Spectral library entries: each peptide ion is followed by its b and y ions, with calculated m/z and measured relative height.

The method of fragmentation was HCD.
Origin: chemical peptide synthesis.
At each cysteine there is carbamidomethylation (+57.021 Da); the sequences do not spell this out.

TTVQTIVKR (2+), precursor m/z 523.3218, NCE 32
'175.119','120'(y1) '203.103','370'(b2) '302.171','30'(b3) '303.214','80'(y2) '308.711','10'(y5^2)
'372.740','110'(y6^2) '402.282','150'(y3) '422.274','420'(y7^2) '430.230','30'(b4) '472.798','160'(y8^2)
'515.366','210'(y4) '531.277','20'(b5) '616.414','760'(y5) '744.473','1000'(y6) '843.541','630'(y7)
'944.589','40'(y8)

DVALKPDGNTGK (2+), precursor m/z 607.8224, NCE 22
'147.113','50'(y1) '204.134','70'(y2) '215.103','150'(b2) '286.140','580'(b3) '305.182','40'(y3)
'399.224','370'(b4) '408.714','90'(y8^2) '465.256','160'(y9^2) '476.246','140'(y5) '500.775','480'(y10^2)
'527.319','40'(b5) '550.309','370'(y11^2) '688.326','1000'(y7) '739.398','120'(b7) '816.421','320'(y8)
'929.505','90'(y9) '1000.542','110'(y10) '1011.511','30'(b10) '1068.532','20'(b11)

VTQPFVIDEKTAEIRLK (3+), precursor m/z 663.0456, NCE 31
'147.113','90'(y1) '201.123','110'(b2) '260.197','40'(y2) '329.182','20'(b3) '415.758','10'(y7^2)
'416.298','30'(y3) '479.806','10'(y8^2) '529.382','70'(y4) '544.327','70'(y9^2) '573.303','20'(b5)
'601.841','60'(y10^2) '658.383','150'(y11^2) '707.917','130'(y12^2) '729.462','60'(y6) '781.451','110'(y13^2)
'786.419','20'(b14^2) '829.977','1000'(y14^2) '894.007','40'(y15^2) '944.531','50'(y16^2) '958.604','40'(y8)
'1087.647','40'(y9) '1202.674','70'(y10) '1315.758','50'(y11) '1414.826','10'(y12)

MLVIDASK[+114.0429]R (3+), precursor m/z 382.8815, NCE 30
'175.119','190'(y1) '245.132','340'(b2) '288.167','20'(y4^2) '344.200','100'(b3) '345.680','10'(y5^2)
'402.222','60'(y6^2) '417.257','100'(y2) '457.284','10'(b4) '504.289','240'(y3) '572.311','20'(b5)
'575.326','430'(y4) '690.353','1000'(y5) '803.437','370'(y6) '902.505','30'(y7)

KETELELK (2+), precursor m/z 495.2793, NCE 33
'147.113','896'(y1) '258.145','208'(b2) '260.197','1000'(y2) '359.193','42'(b3) '389.239','208'(y3)
'488.235','104'(b4) '502.324','271'(y4) '601.319','167'(b5) '631.366','146'(y5) '730.362','333'(b6)
'732.414','875'(y6) '843.446','292'(b7) '861.456','937'(y7)

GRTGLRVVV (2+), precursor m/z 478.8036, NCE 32
'118.086','350'(y1) '214.130','200'(b2) '217.155','350'(y2) '321.196','800'(b6^2) '370.730','250'(b7^2)
'420.264','600'(b8^2) '450.293','100'(y8^2) '485.283','200'(b5) '585.408','100'(y5) '642.430','500'(y6)
'743.477','1000'(y7)

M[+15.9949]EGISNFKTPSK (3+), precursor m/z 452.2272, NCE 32
'147.113','270'(y1) '166.102','10'(y3^2) '216.626','20'(y4^2) '234.145','300'(y2) '277.085','270'(b2)
'280.674','30'(y5^2) '331.198','1000'(y3) '334.107','210'(b3) '411.229','30'(y7^2) '432.245','770'(y4)
'447.191','140'(b4) '511.287','30'(y9^2) '534.223','90'(b5) '560.340','50'(y5) '561.268','50'(b10^2)
'707.409','20'(y6) '821.452','60'(y7) '908.484','80'(y8)